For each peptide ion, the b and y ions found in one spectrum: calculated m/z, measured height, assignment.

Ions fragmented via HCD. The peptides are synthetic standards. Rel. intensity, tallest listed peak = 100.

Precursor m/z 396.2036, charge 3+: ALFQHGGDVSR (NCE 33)
175.12 12 y(1)
185.13 14 b(2)
262.15 7 y(2)
361.22 31 y(3)
364.18 100 y(7)^2
476.25 4 y(4)
501.74 21 y(9)^2
533.27 16 y(5)
558.28 5 y(10)^2
590.29 92 y(6)
727.35 66 y(7)
855.41 6 y(8)

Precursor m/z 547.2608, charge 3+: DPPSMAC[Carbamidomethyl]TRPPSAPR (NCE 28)
175.12 1 y(1)
213.09 9 b(2)
272.17 1 y(2)
310.14 2 b(3)
397.17 1 b(4)
441.25 1 y(8)^2
521.27 4 y(9)^2
556.79 9 y(10)^2
622.31 8 y(11)^2
624.35 2 y(6)
665.82 21 y(12)^2
714.35 100 y(13)^2

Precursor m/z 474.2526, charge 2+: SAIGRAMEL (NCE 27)
132.10 27 y(1)
159.08 36 b(2)
261.14 4 y(2)
272.16 7 b(3)
329.18 1 b(4)
344.18 1 b(7)^2
392.18 1 y(3)
395.22 39 y(7)^2
408.71 4 b(8)^2
430.74 3 y(8)^2
485.28 4 b(5)
556.32 6 b(6)
619.32 4 y(5)
676.34 100 y(6)
687.36 32 b(7)
789.43 92 y(7)
816.40 42 b(8)
860.47 4 y(8)